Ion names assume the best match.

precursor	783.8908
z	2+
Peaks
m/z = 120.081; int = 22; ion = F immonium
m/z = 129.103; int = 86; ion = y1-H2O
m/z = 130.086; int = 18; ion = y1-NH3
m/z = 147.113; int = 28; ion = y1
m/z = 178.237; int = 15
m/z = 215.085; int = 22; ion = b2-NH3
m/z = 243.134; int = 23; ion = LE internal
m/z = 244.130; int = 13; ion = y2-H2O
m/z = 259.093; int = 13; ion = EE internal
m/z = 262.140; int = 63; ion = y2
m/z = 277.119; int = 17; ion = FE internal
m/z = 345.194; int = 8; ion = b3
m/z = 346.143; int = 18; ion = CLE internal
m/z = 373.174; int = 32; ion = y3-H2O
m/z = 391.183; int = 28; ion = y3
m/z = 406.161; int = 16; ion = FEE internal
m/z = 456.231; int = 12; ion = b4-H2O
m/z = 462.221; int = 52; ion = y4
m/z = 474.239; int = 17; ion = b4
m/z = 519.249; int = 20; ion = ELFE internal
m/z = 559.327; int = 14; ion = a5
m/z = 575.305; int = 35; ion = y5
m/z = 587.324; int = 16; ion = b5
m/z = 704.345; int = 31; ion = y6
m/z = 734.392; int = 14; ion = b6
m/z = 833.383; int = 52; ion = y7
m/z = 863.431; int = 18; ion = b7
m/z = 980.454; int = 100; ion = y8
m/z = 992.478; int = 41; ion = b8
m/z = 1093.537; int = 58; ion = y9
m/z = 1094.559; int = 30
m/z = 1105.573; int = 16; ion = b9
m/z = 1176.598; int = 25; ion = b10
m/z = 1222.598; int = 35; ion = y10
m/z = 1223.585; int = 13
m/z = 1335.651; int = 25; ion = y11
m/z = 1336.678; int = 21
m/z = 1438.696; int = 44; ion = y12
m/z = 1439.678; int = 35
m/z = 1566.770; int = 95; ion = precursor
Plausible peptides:
* KCLELFEELAEDK - 0.99
Modifications: none | Calculated mass: 1565.7647 Da | Explained intensity: 91% | Stretches of unproven order: none

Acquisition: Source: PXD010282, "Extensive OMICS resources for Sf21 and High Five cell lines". Species in the dataset: Spodoptera frugiperda and Trichoplusia ni. Sample details: strain: High Five; material: cells; extract: tryptic peptides, high pH reversed-phase prefractionated; method: MaxQuant Andromeda peak list, HCD FTMS. Proteins were cut into peptides with trypsin. Where isotope peaks gave a fragment's charge, it was converted to its singly charged m/z.